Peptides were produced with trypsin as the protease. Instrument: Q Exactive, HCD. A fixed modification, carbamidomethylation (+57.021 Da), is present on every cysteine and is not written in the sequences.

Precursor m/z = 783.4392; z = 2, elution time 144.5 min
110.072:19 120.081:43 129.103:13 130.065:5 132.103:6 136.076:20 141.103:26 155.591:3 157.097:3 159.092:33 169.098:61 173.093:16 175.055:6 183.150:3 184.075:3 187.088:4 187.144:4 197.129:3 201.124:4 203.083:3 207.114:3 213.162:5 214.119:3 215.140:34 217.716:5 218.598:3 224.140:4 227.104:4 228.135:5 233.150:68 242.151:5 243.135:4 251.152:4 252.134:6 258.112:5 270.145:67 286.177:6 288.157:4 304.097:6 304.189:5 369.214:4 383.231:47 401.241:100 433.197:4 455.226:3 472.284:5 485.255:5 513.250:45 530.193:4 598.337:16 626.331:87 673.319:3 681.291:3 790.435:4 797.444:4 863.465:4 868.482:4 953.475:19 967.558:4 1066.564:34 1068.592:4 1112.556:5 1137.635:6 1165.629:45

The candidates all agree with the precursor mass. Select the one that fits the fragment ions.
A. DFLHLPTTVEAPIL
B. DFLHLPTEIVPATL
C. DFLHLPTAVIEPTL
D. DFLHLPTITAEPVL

B, that is, DFLHLPTEIVPATL.

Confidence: 99%
Assigned peaks: {"110.072": "imm. H", "120.081": "imm. F", "132.103": "y1", "141.103": "int. PA-CO", "169.098": "int. PA", "173.093": "int. AT", "197.129": "int. VP", "213.162": "int. IV", "215.140": "y2-H2O", "233.150": "y2", "243.135": "int. EI", "251.152": "int. LH", "252.134": "int. PAT-H2O", "270.145": "int. PAT", "286.177": "y3-H2O", "304.189": "y3", "369.214": "int. VPAT", "383.231": "y4-H2O", "401.241": "y4", "485.255": "a4", "513.250": "b4", "598.337": "a5", "626.331": "b5", "953.475": "b8", "1066.564": "b9", "1137.635": "a10", "1165.629": "b10"}